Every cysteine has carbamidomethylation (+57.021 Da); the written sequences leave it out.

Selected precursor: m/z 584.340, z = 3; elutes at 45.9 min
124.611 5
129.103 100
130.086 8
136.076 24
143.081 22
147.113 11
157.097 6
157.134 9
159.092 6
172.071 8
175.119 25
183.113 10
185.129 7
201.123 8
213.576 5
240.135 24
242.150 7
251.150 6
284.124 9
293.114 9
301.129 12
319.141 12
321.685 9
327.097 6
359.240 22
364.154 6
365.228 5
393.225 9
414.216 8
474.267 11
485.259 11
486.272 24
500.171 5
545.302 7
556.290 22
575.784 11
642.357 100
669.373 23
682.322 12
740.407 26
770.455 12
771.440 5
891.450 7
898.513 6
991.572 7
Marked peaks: 136.076 is imm. Y; 143.081 is b1; 157.134 is internal LA-CO; 175.119 is y1; 185.129 is internal LA; 242.150 is internal IQ; 251.150 is internal LH; 284.124 is internal PAD; 301.129 is internal HY; 321.685 is y6(2+); 359.240 is y3; 365.228 is a3; 393.225 is b3; 414.216 is internal LHY; 474.267 is y4; 545.302 is y5; 556.290 is b4; 642.357 is y6; 669.373 is b5; 740.407 is b6; 770.455 is y7; 898.513 is y8
Sequence: (carb)-VLHYLAIQKPADLAR
Match probability: 99%
Modified residues: carbamylation on the N-terminus
Intensity explained: 55%
Bonds covered: 12 of 14
Organism: Homo sapiens
Observed mass: 1749.998 Da

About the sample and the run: Organism(s): Homo sapiens. Sample details: material: lung tissue; clinical group: lung squamous cell carcinoma tumor; method: label-free LC-MS/MS, Q Exactive, basic reversed-phase fractionation; fraction: bRPLC fraction 07. Proteolysis: trypsin. The technique used to fragment the peptides was HCD.